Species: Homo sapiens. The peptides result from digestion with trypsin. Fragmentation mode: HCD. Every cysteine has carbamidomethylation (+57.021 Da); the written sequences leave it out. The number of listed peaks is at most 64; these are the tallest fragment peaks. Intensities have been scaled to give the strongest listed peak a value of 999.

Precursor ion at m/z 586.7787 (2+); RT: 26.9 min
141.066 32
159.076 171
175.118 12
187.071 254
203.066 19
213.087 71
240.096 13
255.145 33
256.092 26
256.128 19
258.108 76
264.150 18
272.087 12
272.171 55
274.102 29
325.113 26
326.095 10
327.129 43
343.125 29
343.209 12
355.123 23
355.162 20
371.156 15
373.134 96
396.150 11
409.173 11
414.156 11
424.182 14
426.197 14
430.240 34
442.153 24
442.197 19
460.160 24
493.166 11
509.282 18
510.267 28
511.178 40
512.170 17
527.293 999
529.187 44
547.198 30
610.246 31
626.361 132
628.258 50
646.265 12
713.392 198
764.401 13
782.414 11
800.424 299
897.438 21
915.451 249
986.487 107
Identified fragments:
159.076	a2
175.118	y1
187.071	b2
203.066	int. DS
240.096	b3-H2O
255.145	y2-NH3
256.092	int. ADS-H2O
256.128	int. PSA
258.108	b3
272.171	y2
274.102	int. ADS
343.209	y3
355.123	b4-H2O
373.134	b4
430.240	y4
442.153	b5-H2O
509.282	y5-H2O
510.267	y5-NH3
527.293	y5
529.187	b6-H2O
547.198	b6
626.361	y6
628.258	b7-H2O
646.265	b7
713.392	y7
782.414	y8-H2O
800.424	y8
897.438	y9-H2O
915.451	y9
986.487	y10
Best hit: N[+0.9840]AADSSVPSAPR, probability 0.99
Calculated monoisotopic mass: 1171.5469 Da
Error: -3.5 ppm
Matched intensity: 86%
Protein: Kunitz-type protease inhibitor 2 (SPINT2, O43291)
Precursor neutral mass: 1171.543 Da
Residues whose order the peaks leave open: N1-A2